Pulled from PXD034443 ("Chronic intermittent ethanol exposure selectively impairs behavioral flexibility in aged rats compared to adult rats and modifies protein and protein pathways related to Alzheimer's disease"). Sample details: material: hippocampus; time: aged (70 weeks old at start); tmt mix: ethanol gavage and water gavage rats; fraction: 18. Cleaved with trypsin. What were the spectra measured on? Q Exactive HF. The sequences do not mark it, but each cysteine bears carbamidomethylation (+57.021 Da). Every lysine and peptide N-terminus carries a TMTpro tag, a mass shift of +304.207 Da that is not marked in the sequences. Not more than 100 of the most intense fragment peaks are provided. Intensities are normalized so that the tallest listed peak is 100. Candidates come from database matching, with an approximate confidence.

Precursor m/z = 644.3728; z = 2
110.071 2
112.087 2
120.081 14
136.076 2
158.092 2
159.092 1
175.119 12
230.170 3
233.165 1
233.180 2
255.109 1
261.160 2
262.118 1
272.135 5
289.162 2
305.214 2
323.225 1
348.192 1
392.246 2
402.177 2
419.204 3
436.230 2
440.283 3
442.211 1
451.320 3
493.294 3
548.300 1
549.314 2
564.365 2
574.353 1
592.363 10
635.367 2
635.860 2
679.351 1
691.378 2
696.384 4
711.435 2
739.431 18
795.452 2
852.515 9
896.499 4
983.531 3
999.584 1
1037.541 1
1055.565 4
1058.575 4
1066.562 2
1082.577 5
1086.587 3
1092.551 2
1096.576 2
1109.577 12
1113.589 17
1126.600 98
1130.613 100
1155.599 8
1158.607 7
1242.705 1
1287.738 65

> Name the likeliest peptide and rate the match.
STVFLFNR (near certain, 99%)

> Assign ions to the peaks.
imm(R-NH3)	112.09
imm(F)	120.08
y1-NH3	158.09
y1	175.12
y2-NH3	272.14
y2	289.16
whole tag	305.21
int. TVF	348.19
b1	392.25
y3-NH3	419.20
y3	436.23
b2	493.29
y4	549.31
a3	564.37
b3-H2O	574.35
b3	592.36
precursor-H2O++	635.37
precursor-NH3++	635.86
y5-NH3	679.35
y5	696.38
a4	711.44
b4	739.43
y6	795.45
b5	852.52
y7	896.50
b6	999.58
precursor	1287.74